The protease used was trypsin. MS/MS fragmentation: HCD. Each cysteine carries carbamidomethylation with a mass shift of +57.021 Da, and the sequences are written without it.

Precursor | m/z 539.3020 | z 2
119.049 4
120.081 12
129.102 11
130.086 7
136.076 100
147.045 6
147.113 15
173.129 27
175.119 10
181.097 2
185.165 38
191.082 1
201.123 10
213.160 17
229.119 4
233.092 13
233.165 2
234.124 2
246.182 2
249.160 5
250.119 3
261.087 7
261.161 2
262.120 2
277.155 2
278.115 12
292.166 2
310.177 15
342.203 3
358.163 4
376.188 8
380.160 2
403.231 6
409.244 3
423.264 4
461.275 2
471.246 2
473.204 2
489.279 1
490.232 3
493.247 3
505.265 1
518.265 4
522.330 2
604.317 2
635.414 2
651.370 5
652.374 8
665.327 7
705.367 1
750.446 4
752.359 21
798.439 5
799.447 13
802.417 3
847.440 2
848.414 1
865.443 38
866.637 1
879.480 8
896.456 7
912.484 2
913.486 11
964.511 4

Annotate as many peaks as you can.
y1 +R = 175.119; y3 +ID = 403.231; y5 +FD = 665.327; y6 +S = 752.359; y7 +L = 865.443; y8 +V = 964.511; b2 +IV = 213.160; y7-H2O = 847.440; y7-NH3 = 848.414; a2 = 185.165; int. FDI = 376.188; imm. F = 120.081

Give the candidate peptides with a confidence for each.
1. IVLSFDIDR [confident, 99%]